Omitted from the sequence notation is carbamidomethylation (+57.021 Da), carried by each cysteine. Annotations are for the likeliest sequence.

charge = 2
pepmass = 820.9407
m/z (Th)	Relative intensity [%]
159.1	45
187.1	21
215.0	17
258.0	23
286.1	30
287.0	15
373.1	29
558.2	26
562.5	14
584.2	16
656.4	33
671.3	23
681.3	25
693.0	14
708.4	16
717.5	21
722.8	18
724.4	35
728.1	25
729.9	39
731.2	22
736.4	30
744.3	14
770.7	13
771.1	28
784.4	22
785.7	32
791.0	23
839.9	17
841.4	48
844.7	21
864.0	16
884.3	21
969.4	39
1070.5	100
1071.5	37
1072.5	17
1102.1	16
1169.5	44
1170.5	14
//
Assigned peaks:
y3 +PTR	373.1
y5 +GQ	558.2
y6 +L	671.3
y7 +L	784.4
y8 +G	841.4
y9 +Q	969.4
y10 +T	1070.5
y11 +V	1169.5
b2 +DV	215.0
b3 +A	286.1
a2	187.1
a3 or y2-H2O	258.0
imm(W)	159.1
y10 iso1	1071.5
y11 iso1	1170.5
Matches:
  DVAWVTQGLLGQPTR - 99%
Modified residues: none
Calculated mass: 1639.8682 Da
Precursor mass error: -0.8 ppm
Backbone bonds with an ion: 10 of 14
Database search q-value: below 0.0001
Source protein: Phosphoribosylformylglycinamidine synthase subunit PurQ (purQ, Q113W6)
Taxon: Trichodesmium erythraeum
Neutral mass: 1639.867 Da
Residues the ladder does not order: D1-V2, G11-Q12, P13-R15

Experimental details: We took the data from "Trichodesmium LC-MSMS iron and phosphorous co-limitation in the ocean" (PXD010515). The specimen is from Trichodesmium erythraeum IMS101. Sample details: strain: IMS101. Proteins were digested with trypsin. Mass spectrometer used: Orbitrap Fusion. Fragment masses are of low resolution, good to about 0.5 m/z.